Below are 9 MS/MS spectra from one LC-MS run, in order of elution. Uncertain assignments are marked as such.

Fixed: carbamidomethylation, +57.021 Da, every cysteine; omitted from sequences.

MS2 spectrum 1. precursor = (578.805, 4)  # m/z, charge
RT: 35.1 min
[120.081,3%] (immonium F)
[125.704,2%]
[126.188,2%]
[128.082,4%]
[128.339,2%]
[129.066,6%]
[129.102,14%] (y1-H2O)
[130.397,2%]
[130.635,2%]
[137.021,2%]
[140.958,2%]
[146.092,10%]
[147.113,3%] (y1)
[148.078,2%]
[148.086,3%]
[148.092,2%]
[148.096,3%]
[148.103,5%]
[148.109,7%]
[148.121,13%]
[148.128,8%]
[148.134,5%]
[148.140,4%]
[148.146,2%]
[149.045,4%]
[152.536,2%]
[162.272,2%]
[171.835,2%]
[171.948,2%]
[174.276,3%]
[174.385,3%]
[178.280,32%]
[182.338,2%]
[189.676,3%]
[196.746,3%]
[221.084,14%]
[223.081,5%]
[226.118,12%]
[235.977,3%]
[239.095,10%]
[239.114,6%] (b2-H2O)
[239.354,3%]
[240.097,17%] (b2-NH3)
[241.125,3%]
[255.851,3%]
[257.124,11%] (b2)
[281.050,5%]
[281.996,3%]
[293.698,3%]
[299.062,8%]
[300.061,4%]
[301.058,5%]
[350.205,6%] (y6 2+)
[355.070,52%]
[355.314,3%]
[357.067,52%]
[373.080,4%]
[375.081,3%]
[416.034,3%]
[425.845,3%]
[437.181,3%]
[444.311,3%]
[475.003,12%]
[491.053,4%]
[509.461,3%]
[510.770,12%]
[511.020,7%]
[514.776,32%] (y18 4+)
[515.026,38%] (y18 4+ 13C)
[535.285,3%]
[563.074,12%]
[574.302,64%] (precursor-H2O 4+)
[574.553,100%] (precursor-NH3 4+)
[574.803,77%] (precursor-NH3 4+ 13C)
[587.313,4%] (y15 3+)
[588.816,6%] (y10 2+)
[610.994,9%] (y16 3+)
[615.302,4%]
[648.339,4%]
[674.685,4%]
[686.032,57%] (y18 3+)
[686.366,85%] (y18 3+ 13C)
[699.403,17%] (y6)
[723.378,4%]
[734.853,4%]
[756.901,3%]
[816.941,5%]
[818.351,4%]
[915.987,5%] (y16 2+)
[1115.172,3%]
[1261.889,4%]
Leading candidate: QQPQAQKAQQSFDKPVEVQK (probable, 90%)
Modifications: none
Chemical formula: C100H162N30O33
Explained intensity: 55%
Bonds covered: 6 of 19

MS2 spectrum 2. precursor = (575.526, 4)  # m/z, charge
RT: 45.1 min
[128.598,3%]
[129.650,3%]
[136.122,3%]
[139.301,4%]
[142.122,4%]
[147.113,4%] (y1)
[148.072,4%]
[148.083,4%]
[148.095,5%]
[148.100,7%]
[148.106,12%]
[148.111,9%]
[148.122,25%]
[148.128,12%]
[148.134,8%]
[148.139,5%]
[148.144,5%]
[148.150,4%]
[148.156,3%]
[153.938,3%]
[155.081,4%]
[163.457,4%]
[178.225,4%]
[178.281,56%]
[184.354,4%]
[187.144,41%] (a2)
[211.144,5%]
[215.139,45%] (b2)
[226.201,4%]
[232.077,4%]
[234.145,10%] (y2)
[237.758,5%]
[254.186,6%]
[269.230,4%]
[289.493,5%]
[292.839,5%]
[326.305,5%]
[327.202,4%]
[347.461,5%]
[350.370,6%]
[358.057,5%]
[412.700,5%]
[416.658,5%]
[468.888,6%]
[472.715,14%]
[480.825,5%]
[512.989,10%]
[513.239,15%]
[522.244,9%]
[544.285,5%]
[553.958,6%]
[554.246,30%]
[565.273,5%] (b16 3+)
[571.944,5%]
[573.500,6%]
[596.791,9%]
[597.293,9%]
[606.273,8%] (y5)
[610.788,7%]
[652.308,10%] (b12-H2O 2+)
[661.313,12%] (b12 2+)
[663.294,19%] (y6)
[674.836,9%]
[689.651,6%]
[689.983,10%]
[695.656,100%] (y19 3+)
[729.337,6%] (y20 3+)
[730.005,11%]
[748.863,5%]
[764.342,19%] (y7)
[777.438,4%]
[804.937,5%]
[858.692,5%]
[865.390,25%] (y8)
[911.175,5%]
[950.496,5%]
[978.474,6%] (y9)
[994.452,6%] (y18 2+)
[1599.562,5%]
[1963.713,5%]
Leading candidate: ITPGVEAHTHDYITTGQEDSK (secure, 99%)
Modifications: none
Chemical formula: C98H151N27O37
Explained intensity: 40%
Bonds covered: 10 of 20

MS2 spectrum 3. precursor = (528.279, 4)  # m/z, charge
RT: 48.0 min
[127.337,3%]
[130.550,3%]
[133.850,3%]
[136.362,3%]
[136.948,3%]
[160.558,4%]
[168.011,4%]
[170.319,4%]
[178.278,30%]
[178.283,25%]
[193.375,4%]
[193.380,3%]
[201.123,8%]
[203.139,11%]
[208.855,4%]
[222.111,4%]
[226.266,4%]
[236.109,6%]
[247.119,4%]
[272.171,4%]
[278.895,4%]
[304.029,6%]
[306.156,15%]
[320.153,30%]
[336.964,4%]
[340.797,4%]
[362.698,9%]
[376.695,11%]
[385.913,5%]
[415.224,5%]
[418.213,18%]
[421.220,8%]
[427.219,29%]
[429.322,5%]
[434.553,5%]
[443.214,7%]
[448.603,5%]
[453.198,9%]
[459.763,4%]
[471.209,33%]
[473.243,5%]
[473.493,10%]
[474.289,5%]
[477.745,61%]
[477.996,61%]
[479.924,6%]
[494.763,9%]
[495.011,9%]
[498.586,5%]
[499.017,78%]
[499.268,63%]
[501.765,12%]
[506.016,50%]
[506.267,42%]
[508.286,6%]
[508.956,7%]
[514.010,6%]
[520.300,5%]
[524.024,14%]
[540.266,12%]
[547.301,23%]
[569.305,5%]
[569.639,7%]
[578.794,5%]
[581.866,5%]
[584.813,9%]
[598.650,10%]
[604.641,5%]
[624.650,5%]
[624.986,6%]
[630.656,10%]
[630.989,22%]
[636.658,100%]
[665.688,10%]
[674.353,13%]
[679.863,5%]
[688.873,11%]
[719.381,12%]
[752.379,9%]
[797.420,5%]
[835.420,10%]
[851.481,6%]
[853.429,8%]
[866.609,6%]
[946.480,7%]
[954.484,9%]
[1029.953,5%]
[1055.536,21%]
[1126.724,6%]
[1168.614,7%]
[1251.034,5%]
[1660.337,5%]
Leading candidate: no reliable match

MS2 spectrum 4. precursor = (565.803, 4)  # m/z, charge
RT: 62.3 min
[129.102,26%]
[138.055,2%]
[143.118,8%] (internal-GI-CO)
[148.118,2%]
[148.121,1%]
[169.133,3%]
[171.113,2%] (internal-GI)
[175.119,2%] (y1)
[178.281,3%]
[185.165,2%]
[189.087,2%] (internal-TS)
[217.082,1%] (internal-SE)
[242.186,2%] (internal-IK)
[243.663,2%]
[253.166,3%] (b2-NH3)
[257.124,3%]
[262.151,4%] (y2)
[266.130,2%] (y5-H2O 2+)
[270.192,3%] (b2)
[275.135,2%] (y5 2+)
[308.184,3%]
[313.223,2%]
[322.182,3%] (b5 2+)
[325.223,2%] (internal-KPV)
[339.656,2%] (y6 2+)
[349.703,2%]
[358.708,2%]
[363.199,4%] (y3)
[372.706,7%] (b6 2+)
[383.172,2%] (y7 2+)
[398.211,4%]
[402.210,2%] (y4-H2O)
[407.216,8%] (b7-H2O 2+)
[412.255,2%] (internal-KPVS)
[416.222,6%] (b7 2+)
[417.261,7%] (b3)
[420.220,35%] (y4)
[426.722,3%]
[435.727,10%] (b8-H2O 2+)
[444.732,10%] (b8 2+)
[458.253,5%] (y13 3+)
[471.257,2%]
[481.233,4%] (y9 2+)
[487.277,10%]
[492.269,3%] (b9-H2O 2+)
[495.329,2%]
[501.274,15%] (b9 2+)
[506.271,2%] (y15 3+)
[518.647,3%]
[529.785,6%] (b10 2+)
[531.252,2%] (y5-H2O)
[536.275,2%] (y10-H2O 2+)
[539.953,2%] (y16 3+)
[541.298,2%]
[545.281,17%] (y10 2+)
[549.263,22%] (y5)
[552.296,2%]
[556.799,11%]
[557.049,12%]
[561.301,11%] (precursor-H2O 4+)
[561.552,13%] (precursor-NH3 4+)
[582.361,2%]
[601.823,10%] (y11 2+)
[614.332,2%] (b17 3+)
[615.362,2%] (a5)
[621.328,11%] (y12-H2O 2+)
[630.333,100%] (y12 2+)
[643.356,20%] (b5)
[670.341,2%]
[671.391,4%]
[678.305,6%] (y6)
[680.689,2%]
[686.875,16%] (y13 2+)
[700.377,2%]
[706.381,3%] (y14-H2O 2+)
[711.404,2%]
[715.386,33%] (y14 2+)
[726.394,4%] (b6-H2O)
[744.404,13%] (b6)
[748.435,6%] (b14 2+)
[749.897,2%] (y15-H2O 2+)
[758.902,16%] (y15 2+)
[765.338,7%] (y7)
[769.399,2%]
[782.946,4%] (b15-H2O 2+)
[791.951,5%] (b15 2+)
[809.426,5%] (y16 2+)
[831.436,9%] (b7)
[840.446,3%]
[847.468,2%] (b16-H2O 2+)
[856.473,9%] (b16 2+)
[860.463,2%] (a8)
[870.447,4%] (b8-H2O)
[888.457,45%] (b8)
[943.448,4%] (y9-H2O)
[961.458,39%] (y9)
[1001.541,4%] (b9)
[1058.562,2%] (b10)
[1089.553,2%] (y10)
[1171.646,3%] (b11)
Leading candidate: IRFPETSGIGIKPVSEEGTSR (secure, 99%)
Modifications: none
Chemical formula: C98H162N28O33
Explained intensity: 84%
Bonds covered: 17 of 20

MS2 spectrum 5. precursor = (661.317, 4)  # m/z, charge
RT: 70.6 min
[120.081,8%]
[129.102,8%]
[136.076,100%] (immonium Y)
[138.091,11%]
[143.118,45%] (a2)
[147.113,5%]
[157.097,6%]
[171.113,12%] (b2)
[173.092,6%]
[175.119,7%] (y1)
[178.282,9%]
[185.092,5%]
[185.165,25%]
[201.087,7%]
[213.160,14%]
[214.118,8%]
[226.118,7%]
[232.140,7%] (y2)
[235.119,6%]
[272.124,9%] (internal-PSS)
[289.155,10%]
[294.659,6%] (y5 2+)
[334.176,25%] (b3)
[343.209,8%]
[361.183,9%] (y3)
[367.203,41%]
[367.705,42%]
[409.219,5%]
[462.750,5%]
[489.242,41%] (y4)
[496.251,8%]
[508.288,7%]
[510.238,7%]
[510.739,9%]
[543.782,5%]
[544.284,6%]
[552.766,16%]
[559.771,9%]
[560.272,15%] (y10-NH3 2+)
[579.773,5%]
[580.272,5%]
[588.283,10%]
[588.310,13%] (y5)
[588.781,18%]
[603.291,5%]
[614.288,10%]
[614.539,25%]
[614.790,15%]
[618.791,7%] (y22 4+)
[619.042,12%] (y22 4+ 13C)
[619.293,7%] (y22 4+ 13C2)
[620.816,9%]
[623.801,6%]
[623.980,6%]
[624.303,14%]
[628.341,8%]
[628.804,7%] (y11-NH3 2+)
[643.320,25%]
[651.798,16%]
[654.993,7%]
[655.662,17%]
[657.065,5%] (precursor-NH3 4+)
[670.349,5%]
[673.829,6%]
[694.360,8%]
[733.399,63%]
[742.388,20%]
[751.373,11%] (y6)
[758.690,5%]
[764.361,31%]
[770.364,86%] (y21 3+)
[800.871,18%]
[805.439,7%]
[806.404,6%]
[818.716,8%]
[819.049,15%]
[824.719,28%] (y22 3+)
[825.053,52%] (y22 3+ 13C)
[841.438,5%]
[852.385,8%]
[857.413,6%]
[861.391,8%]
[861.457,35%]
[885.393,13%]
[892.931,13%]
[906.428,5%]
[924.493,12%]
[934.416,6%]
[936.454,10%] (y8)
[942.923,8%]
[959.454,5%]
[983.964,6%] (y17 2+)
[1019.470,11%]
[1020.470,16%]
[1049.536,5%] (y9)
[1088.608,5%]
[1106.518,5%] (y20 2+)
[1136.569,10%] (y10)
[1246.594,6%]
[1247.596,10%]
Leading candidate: GIYPSSANYSTDLHSLGQYVQEGR (secure, 99%)
Modifications: none
Chemical formula: C115H172N32O40
Explained intensity: 38%
Bonds covered: 13 of 23

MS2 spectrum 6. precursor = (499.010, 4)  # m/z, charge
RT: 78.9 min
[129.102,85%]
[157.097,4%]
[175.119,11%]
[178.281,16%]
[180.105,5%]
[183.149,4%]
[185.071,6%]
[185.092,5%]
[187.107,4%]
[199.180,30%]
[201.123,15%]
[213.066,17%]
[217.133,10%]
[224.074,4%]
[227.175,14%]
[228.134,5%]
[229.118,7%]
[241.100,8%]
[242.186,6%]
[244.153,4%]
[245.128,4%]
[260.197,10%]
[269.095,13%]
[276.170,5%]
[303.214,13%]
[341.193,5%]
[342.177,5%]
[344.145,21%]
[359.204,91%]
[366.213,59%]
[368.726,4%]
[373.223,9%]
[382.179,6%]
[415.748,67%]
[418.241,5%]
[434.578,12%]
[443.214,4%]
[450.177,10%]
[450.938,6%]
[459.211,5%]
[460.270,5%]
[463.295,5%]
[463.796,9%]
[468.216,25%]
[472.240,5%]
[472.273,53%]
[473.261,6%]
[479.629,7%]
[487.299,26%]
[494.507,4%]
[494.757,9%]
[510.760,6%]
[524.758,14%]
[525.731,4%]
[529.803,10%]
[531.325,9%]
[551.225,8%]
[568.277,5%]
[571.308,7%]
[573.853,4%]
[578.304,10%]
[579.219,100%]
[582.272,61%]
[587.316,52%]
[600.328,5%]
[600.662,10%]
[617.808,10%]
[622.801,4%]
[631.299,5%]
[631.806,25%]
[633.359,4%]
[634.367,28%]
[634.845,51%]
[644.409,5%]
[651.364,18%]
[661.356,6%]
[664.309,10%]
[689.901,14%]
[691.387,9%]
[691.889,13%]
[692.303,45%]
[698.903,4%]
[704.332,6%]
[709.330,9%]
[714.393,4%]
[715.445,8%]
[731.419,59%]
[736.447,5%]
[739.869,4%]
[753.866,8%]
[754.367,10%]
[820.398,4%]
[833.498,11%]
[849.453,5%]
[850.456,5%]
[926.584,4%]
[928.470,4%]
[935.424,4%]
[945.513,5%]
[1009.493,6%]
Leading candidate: unidentified

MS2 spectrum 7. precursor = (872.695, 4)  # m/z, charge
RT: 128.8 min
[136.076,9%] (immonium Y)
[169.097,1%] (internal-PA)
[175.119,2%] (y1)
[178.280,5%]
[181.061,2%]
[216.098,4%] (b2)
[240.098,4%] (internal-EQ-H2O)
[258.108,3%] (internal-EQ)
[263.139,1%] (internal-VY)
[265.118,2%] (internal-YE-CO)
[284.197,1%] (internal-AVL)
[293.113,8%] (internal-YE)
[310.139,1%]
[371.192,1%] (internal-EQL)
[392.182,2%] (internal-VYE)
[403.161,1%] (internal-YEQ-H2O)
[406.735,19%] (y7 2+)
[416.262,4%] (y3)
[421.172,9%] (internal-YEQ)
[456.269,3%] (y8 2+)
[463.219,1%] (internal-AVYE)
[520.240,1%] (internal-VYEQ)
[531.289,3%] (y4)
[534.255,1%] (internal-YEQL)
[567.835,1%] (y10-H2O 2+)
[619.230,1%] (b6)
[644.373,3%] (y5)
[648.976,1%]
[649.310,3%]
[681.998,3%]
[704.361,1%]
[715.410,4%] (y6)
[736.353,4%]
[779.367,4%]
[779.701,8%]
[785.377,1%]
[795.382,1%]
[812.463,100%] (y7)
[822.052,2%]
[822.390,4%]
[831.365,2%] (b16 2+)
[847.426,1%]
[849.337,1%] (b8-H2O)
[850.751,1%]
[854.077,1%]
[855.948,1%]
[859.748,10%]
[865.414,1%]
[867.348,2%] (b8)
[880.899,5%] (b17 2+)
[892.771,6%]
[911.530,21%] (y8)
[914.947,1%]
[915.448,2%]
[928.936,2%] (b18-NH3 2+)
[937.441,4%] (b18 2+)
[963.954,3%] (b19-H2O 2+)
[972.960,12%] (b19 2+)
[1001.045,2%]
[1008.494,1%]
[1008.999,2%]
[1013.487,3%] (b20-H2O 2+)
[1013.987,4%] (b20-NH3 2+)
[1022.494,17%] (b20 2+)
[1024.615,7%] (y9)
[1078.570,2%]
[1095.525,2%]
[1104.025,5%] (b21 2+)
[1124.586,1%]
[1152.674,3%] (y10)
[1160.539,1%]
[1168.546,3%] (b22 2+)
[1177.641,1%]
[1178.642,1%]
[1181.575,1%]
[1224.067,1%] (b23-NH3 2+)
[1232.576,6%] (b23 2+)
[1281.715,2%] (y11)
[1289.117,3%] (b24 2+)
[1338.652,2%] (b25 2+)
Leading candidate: SQSSNDTFPTAM(+15.99)HVAAVLAVYEQLVPALDQLR (probable, 95%)
Modifications: oxidation on M12
Chemical formula: C153H243N41O50S
Explained intensity: 79%
Bonds covered: 18 of 31

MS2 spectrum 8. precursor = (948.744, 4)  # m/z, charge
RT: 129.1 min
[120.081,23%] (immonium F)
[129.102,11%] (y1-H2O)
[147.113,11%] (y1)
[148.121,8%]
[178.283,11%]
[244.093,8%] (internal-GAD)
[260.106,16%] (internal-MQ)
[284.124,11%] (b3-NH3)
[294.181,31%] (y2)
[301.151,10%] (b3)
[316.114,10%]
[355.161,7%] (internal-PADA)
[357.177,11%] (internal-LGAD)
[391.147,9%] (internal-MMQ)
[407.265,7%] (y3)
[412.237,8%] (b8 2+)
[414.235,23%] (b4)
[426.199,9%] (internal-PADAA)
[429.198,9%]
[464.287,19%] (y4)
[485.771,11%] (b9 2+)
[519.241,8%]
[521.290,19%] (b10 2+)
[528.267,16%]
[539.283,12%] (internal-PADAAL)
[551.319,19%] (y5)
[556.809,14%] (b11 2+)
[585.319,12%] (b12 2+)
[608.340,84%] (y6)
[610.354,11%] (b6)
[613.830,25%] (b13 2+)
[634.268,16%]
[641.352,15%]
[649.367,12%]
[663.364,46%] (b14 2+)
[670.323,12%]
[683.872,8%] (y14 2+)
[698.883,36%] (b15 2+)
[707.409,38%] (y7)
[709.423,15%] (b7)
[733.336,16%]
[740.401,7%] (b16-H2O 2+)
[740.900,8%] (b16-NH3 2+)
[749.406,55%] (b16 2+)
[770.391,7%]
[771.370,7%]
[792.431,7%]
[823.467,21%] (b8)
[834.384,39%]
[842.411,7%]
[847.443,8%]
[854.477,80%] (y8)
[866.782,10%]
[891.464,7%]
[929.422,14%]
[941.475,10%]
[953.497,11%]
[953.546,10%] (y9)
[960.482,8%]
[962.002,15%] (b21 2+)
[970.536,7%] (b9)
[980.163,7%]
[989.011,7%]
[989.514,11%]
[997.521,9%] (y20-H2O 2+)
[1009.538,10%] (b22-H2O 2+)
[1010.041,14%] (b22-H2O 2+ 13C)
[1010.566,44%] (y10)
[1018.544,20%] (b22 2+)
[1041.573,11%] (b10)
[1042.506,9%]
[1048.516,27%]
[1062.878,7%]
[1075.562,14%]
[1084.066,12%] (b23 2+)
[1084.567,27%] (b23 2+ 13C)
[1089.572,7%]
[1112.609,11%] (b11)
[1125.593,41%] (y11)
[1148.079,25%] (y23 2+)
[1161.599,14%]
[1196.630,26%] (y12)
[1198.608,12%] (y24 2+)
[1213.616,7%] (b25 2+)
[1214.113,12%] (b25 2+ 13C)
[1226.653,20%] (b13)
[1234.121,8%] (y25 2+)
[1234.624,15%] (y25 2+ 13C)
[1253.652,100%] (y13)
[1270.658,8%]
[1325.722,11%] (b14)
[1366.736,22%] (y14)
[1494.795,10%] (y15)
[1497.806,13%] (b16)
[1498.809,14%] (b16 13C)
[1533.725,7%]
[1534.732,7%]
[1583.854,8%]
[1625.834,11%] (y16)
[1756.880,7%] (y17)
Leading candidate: DGKLPVVNFAAGGVATPADAALMMQLGADGVFVGSGIFK (secure, 99%)
Modifications: none
Chemical formula: C171H271N43O50S2
Explained intensity: 76%
Bonds covered: 31 of 38

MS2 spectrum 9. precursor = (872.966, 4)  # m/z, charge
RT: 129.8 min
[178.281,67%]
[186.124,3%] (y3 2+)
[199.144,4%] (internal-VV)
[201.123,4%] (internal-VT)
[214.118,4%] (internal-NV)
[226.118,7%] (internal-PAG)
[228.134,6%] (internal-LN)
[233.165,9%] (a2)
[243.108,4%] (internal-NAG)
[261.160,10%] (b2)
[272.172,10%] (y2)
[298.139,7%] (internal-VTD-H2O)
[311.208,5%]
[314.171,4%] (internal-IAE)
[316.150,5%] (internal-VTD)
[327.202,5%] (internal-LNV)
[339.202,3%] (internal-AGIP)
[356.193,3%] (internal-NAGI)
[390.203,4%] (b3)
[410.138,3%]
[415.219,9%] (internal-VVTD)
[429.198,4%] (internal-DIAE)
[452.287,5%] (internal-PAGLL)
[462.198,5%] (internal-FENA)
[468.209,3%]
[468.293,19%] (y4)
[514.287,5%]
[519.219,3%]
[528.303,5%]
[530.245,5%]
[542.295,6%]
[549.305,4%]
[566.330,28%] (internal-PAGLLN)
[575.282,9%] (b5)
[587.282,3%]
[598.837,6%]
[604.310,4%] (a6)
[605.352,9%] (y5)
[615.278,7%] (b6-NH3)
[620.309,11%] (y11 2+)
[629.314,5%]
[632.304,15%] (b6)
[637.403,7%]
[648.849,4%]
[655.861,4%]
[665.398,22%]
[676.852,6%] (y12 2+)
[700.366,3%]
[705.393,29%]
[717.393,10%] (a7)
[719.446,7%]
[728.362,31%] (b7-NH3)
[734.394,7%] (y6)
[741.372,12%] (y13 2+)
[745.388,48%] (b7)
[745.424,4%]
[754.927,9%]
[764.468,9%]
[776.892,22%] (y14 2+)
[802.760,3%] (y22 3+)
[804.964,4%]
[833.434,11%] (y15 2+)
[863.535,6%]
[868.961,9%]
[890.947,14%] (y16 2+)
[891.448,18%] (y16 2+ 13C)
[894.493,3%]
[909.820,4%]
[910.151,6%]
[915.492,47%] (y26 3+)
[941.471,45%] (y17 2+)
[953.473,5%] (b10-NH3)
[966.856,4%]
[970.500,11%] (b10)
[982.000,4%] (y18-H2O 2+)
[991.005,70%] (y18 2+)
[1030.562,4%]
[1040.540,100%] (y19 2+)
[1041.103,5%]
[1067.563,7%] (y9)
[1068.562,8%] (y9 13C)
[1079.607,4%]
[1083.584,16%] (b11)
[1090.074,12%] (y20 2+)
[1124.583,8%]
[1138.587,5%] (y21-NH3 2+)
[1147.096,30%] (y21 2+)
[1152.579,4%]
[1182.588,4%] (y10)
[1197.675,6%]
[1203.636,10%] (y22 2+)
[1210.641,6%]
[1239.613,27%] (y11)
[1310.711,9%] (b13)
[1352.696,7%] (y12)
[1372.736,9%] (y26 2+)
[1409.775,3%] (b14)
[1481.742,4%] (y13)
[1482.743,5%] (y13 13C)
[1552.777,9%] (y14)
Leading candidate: IFENAGIPAGLLNVVVTDIAEIGDSFVEHPVPR (secure, 99%)
Modifications: none
Chemical formula: C159H250N40O48
Explained intensity: 74%
Bonds covered: 25 of 32

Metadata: Material from Bacillus subtilis subsp. subtilis str. 168 was analysed. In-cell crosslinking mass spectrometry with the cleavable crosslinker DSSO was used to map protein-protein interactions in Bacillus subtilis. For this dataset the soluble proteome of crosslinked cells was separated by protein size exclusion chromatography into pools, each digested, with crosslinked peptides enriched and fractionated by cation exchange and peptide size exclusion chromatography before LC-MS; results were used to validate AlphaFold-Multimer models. The protein sample was treated with trypsin for digestion. Mass spectrometer: Orbitrap Fusion Lumos.